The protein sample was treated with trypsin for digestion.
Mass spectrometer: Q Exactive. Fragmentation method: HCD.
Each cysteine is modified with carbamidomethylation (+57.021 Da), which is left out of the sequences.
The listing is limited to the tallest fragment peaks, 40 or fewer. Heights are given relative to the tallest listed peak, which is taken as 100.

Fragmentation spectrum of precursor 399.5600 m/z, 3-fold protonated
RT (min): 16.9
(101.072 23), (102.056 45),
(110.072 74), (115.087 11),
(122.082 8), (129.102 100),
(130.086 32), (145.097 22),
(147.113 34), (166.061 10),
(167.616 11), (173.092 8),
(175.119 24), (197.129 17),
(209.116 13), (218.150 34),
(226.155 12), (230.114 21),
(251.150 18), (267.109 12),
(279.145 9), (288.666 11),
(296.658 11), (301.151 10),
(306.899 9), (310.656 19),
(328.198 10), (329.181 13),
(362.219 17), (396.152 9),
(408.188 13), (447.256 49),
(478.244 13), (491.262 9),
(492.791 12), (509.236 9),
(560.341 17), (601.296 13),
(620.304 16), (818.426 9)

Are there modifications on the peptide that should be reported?
No.

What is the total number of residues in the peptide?
The peptide is 10 residues long.

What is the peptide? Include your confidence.
KIHEEITQAK 99%

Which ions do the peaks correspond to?
101.072 (immonium Q), 102.056 (immonium E), 110.072 (immonium H), 129.102 (y1-H2O), 130.086 (y1-NH3), 147.113 (y1), 218.150 (y2), 230.114 (internal TQ), 251.150 (internal IH), 267.109 (internal HE), 301.151 (internal TQA), 310.656 (b5-NH3 2+), 328.198 (y3-H2O), 329.181 (y3-NH3), 362.219 (b3-NH3), 396.152 (internal HEE), 447.256 (y4), 478.244 (y8 2+), 491.262 (b4-NH3), 509.236 (internal IHEE), 560.341 (y5), 620.304 (b5-NH3), 818.426 (y7)

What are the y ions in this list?
y1, y2, y4, y5, y7 and y8.

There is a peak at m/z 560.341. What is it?
Identity of m/z 560.341: y5 - the last 5 residues (ITQAK), charge 1+.